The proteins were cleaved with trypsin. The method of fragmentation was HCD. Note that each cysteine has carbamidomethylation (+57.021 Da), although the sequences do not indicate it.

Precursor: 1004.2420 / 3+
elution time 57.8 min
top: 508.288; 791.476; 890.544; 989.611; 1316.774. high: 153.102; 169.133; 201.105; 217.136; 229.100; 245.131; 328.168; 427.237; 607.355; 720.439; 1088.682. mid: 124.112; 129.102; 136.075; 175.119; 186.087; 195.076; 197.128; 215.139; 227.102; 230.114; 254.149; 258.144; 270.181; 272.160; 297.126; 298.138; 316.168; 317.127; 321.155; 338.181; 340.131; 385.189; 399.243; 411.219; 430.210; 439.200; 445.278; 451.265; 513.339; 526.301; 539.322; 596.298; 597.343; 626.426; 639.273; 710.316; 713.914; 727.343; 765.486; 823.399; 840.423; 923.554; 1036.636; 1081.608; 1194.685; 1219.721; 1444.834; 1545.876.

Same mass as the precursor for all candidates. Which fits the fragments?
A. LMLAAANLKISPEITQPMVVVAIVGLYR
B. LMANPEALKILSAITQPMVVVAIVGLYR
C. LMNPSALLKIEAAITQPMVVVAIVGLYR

B; LMANPEALKILSAITQPMVVVAIVGLYR. b and y ions matched: 15 for A, 21 for B and 15 for C.

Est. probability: 99%
Identified fragments:
136.075	immonium Y
175.119	y1
186.087	int. AN
197.128	int. IT-H2O
201.105	int. PM-CO
215.139	int. IT
217.136	a2
227.102	int. PE
229.100	int. PM
230.114	int. TQ
245.131	b2
254.149	int. LSA-H2O
270.181	int. VVA
272.160	int. LSA
298.138	int. PEA
316.168	b3
317.127	int. MAN
321.155	y2-NH3
328.168	int. PMV
338.181	y2
427.237	int. PMVV
430.210	b4
451.265	y3
508.288	y4
526.301	int. PMVVV
539.322	int. PEALK
597.343	int. PMVVVA
607.355	y5
639.273	b6-NH3
710.316	b7-NH3
720.439	y6
727.343	b7
791.476	y7
823.399	b8-NH3
840.423	b8
890.544	y8
989.611	y9
1081.608	b10
1088.682	y10
1194.685	b11
1219.721	y11
1316.774	y12
1444.834	y13
1545.876	y14